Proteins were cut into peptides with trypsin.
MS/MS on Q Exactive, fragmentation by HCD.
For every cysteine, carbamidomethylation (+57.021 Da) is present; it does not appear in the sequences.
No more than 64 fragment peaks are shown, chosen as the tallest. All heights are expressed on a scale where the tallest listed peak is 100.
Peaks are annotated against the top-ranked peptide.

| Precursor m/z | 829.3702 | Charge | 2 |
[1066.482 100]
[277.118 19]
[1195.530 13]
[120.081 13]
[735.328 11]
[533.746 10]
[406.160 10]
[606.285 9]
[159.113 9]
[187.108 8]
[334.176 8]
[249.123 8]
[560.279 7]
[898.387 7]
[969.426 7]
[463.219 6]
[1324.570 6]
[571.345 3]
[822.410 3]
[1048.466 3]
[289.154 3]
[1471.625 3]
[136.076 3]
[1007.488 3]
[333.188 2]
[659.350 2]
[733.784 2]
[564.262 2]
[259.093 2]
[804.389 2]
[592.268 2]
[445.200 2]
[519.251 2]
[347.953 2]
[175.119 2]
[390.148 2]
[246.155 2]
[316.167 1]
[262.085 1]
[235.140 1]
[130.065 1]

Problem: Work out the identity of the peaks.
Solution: 120.081 is immonium F; 136.076 is immonium Y; 159.113 is a2; 175.119 is y1; 187.108 is b2; 246.155 is y2; 249.123 is internal FE-CO; 259.093 is internal EE; 277.118 is internal FE; 316.167 is b3-H2O; 333.188 is y3; 334.176 is b3; 406.160 is internal FEE; 463.219 is b4; 519.251 is y5; 533.746 is y10 2+; 592.268 is b5; 606.285 is y6; 735.328 is y7; 898.387 is y8; 969.426 is y9; 1048.466 is y10-H2O; 1066.482 is y10; 1195.530 is y11; 1324.570 is y12; 1471.625 is y13

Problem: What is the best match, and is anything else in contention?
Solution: SVFEEPAYESGESAR, 99%

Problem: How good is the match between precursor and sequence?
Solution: The calculated value is m/z 829.3706, and the resulting error is -0.5 ppm.